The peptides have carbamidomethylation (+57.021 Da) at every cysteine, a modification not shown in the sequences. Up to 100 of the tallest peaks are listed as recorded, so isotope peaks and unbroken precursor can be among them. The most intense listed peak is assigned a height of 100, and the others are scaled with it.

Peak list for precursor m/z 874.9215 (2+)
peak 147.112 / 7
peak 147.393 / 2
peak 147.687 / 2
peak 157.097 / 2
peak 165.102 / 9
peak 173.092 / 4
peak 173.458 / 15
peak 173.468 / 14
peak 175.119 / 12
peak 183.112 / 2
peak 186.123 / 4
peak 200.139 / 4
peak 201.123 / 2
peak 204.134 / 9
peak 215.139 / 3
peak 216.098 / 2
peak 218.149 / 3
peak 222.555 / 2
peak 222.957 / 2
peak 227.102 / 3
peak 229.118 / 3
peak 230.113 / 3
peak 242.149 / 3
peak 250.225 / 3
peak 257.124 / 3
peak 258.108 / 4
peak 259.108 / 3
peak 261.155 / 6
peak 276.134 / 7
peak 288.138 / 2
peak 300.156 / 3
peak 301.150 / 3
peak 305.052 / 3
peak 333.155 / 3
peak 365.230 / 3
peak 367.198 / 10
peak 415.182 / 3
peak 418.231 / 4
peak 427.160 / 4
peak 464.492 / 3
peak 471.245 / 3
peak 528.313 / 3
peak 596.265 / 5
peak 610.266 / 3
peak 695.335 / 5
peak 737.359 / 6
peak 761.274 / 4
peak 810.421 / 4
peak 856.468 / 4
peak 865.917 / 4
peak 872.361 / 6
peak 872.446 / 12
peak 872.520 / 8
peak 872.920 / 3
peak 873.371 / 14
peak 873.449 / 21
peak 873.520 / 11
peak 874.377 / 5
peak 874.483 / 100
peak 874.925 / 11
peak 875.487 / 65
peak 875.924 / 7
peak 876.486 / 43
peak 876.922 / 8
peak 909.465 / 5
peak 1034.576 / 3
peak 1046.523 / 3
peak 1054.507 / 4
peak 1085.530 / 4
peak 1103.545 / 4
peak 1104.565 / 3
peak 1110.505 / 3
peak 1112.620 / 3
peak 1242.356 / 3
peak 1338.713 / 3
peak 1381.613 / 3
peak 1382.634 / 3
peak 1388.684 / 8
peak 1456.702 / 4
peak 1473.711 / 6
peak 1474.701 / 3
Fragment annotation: y1+ +K = 147.112 | y2+ +G = 204.134 | y3+ +Y = 367.198 | y5+ +ND = 596.265 | y6+ +V = 695.335 | y8+ +TI = 909.465 | y9+ +H = 1046.523 | y10+ +G = 1103.545 | y15+ = 1473.711 | y15++ = 737.359 | b2+ +FQ = 276.134 | b3+ +G = 333.155 | b11+ = 1054.507 | b14+ +VND = 1382.634 | y2-H2O+ = 186.123 | y10-H2O+ = 1085.530 | b2-NH3+ = 259.108 | precursor-H2O++ = 865.917 | precursor++ = 874.925 | int(ANA) = 257.124
Call: FQGGANAGHTIVNDYGK
Estimated confidence: high, 99%
PTMs: none
Molecular formula: C76H113N23O25
Precursor mass error: +0.4 ppm
Matched intensity: 18%
Observed mass: 1747.828 Da

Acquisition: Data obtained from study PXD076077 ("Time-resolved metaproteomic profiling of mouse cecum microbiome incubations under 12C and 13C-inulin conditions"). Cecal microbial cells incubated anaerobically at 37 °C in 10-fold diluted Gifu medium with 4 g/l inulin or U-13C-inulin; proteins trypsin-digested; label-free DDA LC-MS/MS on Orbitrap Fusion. Protease for the digest: trypsin. Instrument used: Orbitrap Fusion. Fragmentation used: HCD.